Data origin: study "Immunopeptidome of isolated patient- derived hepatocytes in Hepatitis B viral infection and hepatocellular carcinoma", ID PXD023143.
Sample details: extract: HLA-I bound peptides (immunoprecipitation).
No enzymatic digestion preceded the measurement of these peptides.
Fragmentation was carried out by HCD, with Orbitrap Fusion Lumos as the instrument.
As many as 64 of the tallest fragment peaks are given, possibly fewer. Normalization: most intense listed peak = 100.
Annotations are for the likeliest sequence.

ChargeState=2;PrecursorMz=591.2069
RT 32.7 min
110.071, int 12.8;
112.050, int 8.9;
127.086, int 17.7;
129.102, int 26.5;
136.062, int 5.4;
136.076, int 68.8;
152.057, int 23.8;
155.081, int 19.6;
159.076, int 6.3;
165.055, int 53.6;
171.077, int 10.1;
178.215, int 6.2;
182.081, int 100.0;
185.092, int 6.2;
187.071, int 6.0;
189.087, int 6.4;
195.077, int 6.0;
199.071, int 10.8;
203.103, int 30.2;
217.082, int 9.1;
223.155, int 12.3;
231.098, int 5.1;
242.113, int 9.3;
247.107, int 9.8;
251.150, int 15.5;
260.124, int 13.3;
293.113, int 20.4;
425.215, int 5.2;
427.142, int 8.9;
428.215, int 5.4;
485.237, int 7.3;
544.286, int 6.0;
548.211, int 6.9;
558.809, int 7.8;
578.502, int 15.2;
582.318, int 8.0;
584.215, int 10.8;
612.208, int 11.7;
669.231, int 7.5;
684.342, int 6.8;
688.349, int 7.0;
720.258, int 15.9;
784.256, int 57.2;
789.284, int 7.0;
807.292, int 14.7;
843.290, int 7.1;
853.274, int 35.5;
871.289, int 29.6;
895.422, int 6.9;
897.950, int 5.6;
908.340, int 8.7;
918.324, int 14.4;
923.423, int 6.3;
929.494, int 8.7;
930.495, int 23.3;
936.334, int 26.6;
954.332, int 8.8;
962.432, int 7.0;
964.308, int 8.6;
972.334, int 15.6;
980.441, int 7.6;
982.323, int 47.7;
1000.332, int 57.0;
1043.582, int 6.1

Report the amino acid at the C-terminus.
It is tyrosine (Y).

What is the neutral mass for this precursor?
Result 1180.399 Da; calc: (m/z − 1.00728) × 2.

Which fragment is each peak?
y1 at 182.081; b5 at 612.208; b6 at 669.231; b7 at 784.256; b8 at 871.289; b9 at 1000.332; y2-H2O at 293.113; b2-H2O at 195.077; b5-CH4SO at 548.211; b7-CH4SO at 720.258; b8-CH4SO at 807.292; b8-H2O at 853.274; b8-H2O^2 at 427.142; b9-CH4SO at 936.334; b9-H2O at 982.323; a2 at 185.092; a5 at 584.215; a8 at 843.290; a9 at 972.334; internal TD-CO at 189.087; internal TD-H2O at 199.071; internal TD at 217.082; imm(H) at 110.071; imm(Y) at 136.076

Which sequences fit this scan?
[Gln->pyro-Glu]-QTDM[Oxidation]HGDSEY
Conf.: 99%